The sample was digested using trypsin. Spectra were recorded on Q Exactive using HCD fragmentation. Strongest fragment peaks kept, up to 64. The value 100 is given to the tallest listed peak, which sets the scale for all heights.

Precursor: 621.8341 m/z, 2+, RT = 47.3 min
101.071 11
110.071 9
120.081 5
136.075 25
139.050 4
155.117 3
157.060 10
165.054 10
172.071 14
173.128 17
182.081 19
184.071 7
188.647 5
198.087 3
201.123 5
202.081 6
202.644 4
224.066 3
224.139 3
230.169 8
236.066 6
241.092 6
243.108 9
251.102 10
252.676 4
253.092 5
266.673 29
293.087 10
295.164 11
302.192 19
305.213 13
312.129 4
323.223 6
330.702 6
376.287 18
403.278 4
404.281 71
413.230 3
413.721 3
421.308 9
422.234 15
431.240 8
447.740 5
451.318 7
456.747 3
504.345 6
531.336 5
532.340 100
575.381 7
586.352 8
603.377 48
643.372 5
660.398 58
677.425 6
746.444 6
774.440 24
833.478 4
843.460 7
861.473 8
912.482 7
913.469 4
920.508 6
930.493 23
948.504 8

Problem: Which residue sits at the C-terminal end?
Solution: The residue is tyrosine (Y).

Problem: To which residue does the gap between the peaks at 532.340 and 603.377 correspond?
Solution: The separation is 71.037, consistent with alanine (A) at residue mass 71.037.

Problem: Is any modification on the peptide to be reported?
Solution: Yes, the peptide carries a TMTpro tag on the N-terminus.

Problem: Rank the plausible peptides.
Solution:
1) [+304.2071]-VQAGNSSLY	0.99

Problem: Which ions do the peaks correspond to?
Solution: 101.07 -> Imm-Q; 136.08 -> Imm-Y; 172.07 -> internal GN; 173.13 -> internal SL-CO; 182.08 -> y1; 184.07 -> internal NS-H2O; 201.12 -> internal SL; 202.08 -> internal NS; 243.11 -> internal AGN; 295.16 -> y2; 305.21 -> tag ion; 376.29 -> a1; 404.28 -> b1; 504.35 -> a2; 532.34 -> b2; 575.38 -> a3; 586.35 -> b3-NH3; 603.38 -> b3; 643.37 -> b4-NH3; 660.40 -> b4; 746.44 -> a5; 774.44 -> b5; 833.48 -> a6; 843.46 -> b6-H2O; 861.47 -> b6; 920.51 -> a7; 930.49 -> b7-H2O; 948.50 -> b7

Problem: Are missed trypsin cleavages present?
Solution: None were missed.

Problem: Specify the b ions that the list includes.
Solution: b1, b2, b3, b4, b5, b6 and b7.

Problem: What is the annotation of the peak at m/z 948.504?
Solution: You are looking at b7 at m/z 948.504, which corresponds to the first 7 residues (VQAGNSS), charge 1+.